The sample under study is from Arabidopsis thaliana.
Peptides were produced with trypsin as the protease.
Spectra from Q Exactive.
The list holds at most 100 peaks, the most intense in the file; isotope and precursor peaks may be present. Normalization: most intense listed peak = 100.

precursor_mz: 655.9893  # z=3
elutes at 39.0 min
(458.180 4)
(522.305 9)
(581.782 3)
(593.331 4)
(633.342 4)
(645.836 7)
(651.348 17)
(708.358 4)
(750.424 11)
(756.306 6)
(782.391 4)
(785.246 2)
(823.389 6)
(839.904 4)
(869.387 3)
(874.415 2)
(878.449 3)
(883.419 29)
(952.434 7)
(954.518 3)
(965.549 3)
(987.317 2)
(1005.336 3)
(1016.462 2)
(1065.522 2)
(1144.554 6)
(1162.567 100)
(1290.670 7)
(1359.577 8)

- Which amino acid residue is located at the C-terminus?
  K = lysine.

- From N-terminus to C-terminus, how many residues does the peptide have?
  Peptide length = 17 residues.

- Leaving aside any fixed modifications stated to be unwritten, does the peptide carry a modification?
  No reportable modification.

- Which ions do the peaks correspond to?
  593.331 is y5, 708.358 is y6 +D, 823.389 is y7 +D, 952.434 is y8 +E, 1065.522 is y9 +L, 1162.567 is y10 +P, 581.782 is y10(2+), 1290.670 is y11 +K, 645.836 is y11(2+), 782.391 is y13(2+) +SW, 839.904 is y14(2+) +D, 883.419 is y15(2+) +S, 1144.554 is y10-H2O, 874.415 is y15-H2O(2+)

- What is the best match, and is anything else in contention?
  SLSDSWKPLEDDADLFK 99%

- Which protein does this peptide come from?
  (thale cress) hypothetical protein (At3g29240, A0A384KBC8), residues 50 to 66.

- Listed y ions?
  y5, y6, y7, y8, y9, y10, y11, y13, y14 and y15.

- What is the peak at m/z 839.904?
  m/z: 839.904 | Ion: y14(2+) | Description: the last 14 residues (DSWKPLEDDADLFK), charge 2+